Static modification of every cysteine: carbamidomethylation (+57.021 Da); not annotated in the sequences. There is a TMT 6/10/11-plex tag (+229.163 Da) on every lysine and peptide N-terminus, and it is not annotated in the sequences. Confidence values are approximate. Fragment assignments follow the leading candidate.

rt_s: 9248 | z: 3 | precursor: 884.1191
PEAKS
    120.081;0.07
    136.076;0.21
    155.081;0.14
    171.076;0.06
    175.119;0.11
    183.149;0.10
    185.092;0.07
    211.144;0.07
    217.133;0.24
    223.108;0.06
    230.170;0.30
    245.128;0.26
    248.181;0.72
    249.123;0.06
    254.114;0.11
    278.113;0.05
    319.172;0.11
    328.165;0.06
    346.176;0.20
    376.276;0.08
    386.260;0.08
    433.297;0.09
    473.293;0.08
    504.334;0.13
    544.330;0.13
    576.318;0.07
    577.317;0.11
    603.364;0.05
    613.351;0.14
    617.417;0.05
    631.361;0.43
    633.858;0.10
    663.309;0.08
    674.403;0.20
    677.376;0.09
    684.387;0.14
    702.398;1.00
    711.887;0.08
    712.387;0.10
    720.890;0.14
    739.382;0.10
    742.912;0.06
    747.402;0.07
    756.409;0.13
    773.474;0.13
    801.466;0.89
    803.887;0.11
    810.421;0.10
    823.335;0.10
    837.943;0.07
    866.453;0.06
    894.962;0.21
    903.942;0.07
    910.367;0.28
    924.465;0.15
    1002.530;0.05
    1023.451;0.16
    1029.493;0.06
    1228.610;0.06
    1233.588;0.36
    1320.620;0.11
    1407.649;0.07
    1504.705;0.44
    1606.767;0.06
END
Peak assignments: 120.08 [Imm-F], 175.12 [y1], 183.15 [internal PL-CO], 185.09 [internal PS], 211.14 [internal PL], 217.13 [internal PF-CO], 230.17 [cleaved tag], 245.13 [internal PF], 249.12 [internal FT], 319.17 [y3], 328.17 [internal PFT-H2O], 346.18 [internal PFT], 386.26 [b2], 473.29 [b3], 544.33 [b4], 603.36 [a5], 613.35 [b5-H2O], 631.36 [b5], 663.31 [y6], 674.40 [a6], 684.39 [b6-H2O], 702.40 [b6], 773.47 [a7], 801.47 [b7], 823.34 [y7], 910.37 [y8], 1023.45 [y9], 1233.59 [y11], 1320.62 [y12], 1407.65 [y13], 1504.71 [y14]
Hits:
1) GVSASAVPFTPSSPLLSCSQEGSR [secure]
PTMs: only the fixed ones; Calculated monoisotopic mass: 2649.3271 Da; Matched intensity: 63%; Backbone bonds with an ion: 16 of 23; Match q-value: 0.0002; Observed mass: 2649.335 Da; Residues whose order the peaks leave open: G1-V2, P8-T10, P14-L15, S19-E21, G22-S23

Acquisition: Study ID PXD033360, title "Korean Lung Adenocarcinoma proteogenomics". The sample originates from Homo sapiens. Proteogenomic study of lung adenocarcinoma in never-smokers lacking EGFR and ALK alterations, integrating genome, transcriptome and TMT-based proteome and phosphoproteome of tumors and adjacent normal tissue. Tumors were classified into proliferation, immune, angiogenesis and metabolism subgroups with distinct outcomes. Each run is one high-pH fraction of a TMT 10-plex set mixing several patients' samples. Conditions of this sample: material: lung tissue; clinical group: never-smoker lung adenocarcinoma without EGFR or ALK alteration; extract: tryptic peptides, high-pH reversed-phase fraction, global proteome; fraction: 4. Enzymatic digestion was performed using trypsin. Fragmentation by HCD; spectra measured on Q Exactive.